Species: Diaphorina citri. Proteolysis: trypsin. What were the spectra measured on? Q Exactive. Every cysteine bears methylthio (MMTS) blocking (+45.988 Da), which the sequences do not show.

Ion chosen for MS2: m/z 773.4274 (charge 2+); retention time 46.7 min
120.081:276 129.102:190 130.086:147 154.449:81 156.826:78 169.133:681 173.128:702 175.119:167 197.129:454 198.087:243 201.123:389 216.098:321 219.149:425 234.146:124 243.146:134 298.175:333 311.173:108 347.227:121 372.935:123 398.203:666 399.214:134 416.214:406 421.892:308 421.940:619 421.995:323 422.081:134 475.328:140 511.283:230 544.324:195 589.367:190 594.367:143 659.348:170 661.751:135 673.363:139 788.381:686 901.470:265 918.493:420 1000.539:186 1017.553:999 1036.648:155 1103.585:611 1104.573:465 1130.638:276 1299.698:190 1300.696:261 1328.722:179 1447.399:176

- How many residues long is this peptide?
  A total of 14 residues.

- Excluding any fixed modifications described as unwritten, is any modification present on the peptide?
  No, nothing to report.

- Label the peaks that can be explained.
  234.146 y2 +SK; 347.227 y3 +L; 475.328 y4 +K; 589.367 y5 +N; 918.493 y8 +EEA; 1017.553 y9 +V; 1130.638 y10 +I; 673.363 y12^2 +NT; 201.123 b2 +SL; 416.214 b4 +NT; 129.102 y1-18; 130.086 y1-17; 901.470 y8-17; 1000.539 y9-17; 1328.722 y12-17; 398.203 b4-18; 511.283 b5-18; 173.128 a2; 198.087 int. NT-18; 216.098 int. NT; 243.146 int. NK

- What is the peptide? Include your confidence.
  - SLNTIVEEANKLSK | 0.99

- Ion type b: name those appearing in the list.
  b2 and b4.

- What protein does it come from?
  Uncharacterized protein LOC108253232 (LOC108253232, A0A3Q0JB07), residues 142 to 155; it is shared, with other genes numbering 2.

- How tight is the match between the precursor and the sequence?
  The theoretical m/z is 773.4278, which gives an error of -0.5 ppm.

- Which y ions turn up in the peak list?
  y2, y3, y4, y5, y8, y9, y10 and y12.